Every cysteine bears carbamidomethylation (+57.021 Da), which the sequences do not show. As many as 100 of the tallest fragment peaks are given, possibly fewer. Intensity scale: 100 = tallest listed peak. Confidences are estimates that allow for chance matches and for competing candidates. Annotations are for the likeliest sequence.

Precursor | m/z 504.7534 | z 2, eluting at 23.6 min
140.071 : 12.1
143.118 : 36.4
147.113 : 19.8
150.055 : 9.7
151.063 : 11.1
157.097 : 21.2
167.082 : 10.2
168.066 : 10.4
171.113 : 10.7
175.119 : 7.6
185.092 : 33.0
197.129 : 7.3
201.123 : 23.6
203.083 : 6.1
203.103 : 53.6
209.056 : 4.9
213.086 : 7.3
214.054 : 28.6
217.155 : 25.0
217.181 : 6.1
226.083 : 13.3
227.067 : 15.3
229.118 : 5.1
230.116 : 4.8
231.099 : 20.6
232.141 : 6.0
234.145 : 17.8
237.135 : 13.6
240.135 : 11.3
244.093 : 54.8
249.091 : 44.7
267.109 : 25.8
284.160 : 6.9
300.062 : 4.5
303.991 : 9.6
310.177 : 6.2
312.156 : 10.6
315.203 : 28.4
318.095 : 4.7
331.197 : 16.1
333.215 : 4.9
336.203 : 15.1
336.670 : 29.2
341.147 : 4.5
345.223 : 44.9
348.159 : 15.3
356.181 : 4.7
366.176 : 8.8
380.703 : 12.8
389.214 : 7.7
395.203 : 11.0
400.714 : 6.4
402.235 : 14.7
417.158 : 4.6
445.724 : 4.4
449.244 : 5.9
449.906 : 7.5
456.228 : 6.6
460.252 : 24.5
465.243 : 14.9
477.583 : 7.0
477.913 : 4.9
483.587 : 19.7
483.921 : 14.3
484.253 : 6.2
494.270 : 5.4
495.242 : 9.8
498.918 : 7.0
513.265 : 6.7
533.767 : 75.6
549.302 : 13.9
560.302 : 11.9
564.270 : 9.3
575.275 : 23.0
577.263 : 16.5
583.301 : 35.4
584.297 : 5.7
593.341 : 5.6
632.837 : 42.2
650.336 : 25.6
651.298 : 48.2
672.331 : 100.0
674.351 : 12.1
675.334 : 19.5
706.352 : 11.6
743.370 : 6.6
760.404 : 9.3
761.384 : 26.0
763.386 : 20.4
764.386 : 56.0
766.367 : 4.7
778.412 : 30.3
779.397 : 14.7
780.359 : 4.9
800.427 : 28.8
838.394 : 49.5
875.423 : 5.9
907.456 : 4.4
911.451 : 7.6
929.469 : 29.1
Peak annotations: 147.113 = y1 | 201.123 = y2-NH3 | 203.103 = a2 | 213.086 = b2-H2O | 231.099 = b2 | 315.203 = y3 | 341.147 = b3-H2O | 380.703 = y7-H2O^2 | 402.235 = y4 | 445.724 = y8-NH3^2 | 549.302 = y5 | 760.404 = y7-H2O | 761.384 = y7-NH3 | 778.412 = y7 | 907.456 = y8
Top candidate: TEQTFSPAK
Probability correct: 99%
Monoisotopic mass: 1007.4924 Da
Error: -0.1 ppm
Bonds covered: 6 of 8
Source protein: Alpha-adducin (ADD1, A0A3Q1MTX3)
Position in protein: 552-560
Taxon: Bos taurus
Precursor neutral mass: 1007.492 Da
Likely also present: TM(+15.99)VVHEKPDDLGR/3 at m/z 504.92, with 175.119 = y1 | 232.141 = y2 | 249.091 = b2 | 345.223 = y3 | 348.159 = b3 | 460.252 = y4 | 575.275 = y5 | 672.331 = y6 | 800.427 = y7 | 929.469 = y8

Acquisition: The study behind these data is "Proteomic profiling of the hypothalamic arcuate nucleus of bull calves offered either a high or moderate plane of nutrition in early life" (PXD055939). Organism: Bos taurus. The sample: material: hypothalamic arcuate nucleus. Protein digestion was performed with trypsin. Mass spectrometer: Q Exactive HF. Fragmentation method: HCD.